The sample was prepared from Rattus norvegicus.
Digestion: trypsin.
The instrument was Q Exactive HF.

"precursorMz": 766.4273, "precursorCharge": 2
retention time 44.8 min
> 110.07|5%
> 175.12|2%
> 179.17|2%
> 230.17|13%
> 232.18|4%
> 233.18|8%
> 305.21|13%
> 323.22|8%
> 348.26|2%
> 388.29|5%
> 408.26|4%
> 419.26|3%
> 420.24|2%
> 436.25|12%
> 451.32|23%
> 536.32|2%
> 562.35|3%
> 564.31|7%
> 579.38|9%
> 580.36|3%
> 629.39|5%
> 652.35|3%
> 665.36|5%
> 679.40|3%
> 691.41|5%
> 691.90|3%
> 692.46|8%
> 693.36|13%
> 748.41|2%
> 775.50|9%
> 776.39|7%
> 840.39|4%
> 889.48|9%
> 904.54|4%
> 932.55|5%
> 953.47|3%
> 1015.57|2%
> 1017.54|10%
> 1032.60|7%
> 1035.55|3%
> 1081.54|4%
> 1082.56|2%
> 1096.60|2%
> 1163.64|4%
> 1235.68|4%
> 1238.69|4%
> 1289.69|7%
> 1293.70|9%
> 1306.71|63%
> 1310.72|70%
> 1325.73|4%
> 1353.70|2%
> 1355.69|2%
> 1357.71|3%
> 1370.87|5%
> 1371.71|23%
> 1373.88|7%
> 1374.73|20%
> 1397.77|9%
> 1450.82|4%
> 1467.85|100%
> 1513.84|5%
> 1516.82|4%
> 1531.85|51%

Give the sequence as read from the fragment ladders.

The precursor's neutral mass is 1530.840 Da, given m/z 766.4273 and charge 2+.

y ladder as read from the C-terminus, with water plus a proton (19.018) as the base:
y1 451.32: +432.30 = K(+304.21)
y2 579.38: +128.06 = Q
y3 692.46: +113.08 = L/I
y? 1096.60: +404.14 = an unresolved gap
The whole peptide (MH+) lies 435.25 above the last y ion, matching M with the terminal +304.21

The b ladder begins at 1.007 (a proton) and is read from the N-terminus:
b1 436.25: +435.24 = M with the terminal +304.21
b2 564.31: +128.06 = Q
b3 693.36: +129.05 = E
b4 840.39: +147.03 = M(+15.99)
b5 953.47: +113.08 = L/I
b6 1081.54: +128.07 = Q
How far from the last b ion to MH+ minus water? 432.30 = K(+304.21)

The peptide (tmtpro)-MQEM(ox)LQK(tmtpro) is the match, with a theoretical mass of 1530.840 Da. The steps do not tell L from I, so the letters chosen there are not shown by the ladders.

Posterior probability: 99%
Explained peaks:
- cleaved tag, 305.21
- a1, 408.26
- b1, 436.25
- y1, 451.32
- a2, 536.32
- y2-NH3, 562.35
- b2, 564.31
- y2, 579.38
- a3, 665.36
- y3, 692.46
- b3, 693.36
- y4-CH4SO, 775.50
- b4-CH4SO, 776.39
- b4, 840.39
- b5-CH4SO, 889.48
- y5-CH4SO, 904.54
- b5, 953.47
- b6-CH4SO, 1017.54
- y6-CH4SO, 1032.60
- b6, 1081.54
- y6, 1096.60
- p, 1531.85